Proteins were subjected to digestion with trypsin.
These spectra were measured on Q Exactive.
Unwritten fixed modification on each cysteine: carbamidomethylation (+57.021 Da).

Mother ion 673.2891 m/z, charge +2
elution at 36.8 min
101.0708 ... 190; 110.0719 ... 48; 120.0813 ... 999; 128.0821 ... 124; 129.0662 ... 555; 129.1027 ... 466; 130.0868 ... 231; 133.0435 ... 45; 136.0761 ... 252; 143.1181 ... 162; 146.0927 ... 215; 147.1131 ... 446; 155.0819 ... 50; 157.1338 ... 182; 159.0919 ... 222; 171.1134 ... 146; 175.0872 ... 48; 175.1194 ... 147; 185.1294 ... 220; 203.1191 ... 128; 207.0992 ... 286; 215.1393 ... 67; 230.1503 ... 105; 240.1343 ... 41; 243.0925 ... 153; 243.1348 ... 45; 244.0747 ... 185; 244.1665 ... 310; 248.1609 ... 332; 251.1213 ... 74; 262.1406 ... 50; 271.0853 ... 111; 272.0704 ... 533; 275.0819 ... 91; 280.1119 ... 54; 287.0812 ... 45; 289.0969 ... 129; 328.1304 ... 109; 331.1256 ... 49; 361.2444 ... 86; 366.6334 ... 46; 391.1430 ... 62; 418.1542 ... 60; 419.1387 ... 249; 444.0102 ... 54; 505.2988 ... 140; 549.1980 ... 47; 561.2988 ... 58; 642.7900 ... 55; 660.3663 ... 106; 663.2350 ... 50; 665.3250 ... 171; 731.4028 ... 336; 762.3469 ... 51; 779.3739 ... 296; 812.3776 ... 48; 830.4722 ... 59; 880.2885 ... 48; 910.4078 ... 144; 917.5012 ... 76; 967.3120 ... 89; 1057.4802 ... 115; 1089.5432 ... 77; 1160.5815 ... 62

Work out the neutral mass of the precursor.
1344.564 Da, the result of (m/z minus 1.00728) times 2.

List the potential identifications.
QCFMNCGSLTK [confident, 99%]

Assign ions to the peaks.
a1 (101.07); imm(F) (120.08); y1-18 (129.10); y1-17 (130.09); imm(C(cam)) (133.04); y1 (147.11); LT internal (215.14); y2-18 (230.15); y2 (248.16); b2-18 (271.09); b2-17 (272.07); NC internal (275.08); b2 (289.10); y3 (361.24); b3-18 (418.15); b3-17 (419.14); y5 (505.30); b4-18 (549.20); b5-18 (663.24); y6 (665.33); y7-17 (762.35); y7 (779.37); b7-18 (880.29); y8 (910.41); y9 (1057.48)
Apparently also in the isolation window: LAAGDSVAVETGVR [z=2] - y1 (175.12); b2 (185.13); y5 (561.30); y6 (660.37); y7 (731.40); y8 (830.47); y9 (917.50)